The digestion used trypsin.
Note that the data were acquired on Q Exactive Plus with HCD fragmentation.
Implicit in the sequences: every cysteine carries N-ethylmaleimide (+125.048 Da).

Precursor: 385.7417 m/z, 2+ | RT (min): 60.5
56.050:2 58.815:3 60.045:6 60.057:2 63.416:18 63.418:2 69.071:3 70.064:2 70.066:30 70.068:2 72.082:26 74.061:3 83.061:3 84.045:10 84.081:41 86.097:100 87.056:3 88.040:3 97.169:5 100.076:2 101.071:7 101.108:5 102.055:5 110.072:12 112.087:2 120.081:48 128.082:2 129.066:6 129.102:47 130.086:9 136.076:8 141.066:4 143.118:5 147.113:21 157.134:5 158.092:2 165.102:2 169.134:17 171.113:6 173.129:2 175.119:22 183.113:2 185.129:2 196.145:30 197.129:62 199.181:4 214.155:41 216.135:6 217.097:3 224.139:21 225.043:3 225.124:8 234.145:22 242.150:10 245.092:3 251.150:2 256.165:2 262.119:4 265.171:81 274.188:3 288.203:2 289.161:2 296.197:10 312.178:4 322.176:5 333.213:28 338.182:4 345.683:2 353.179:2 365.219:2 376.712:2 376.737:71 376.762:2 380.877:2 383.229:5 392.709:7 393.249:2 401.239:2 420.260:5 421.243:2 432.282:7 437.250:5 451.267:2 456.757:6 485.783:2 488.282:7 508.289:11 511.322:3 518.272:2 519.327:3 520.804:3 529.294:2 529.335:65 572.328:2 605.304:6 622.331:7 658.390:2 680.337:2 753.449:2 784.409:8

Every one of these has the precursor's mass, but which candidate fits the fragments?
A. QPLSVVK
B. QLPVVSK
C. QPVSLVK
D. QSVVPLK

B fits best.

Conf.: 0.99
Fragment ions: 86.097 is Imm-L/I; 265.171 is y5++; 376.737 is precursor-H2O++; 529.335 is y5; 197.129 is int PV; 129.102 is y1-H2O; 214.155 is a2; 84.081 is Imm-K-NH3; 70.066 is Imm-P; 333.213 is y3; 72.082 is Imm-V; 234.145 is y2; 224.139 is b2-H2O; 147.113 is y1; 169.134 is int PV-CO; 296.197 is int PVV; 242.150 is b2; 84.045 is Imm-Q-NH3; 130.086 is y1-NH3; 225.124 is b2-NH3; 101.071 is a1; 432.282 is y4; 216.135 is y2-H2O; 60.045 is Imm-S; 101.108 is Imm-K; 420.260 is b4-H2O; 322.176 is b3-NH3; 383.229 is int PVVS; 519.327 is b5-H2O; 511.322 is y5-H2O; 421.243 is b4-NH3; 256.165 is y5-H2O++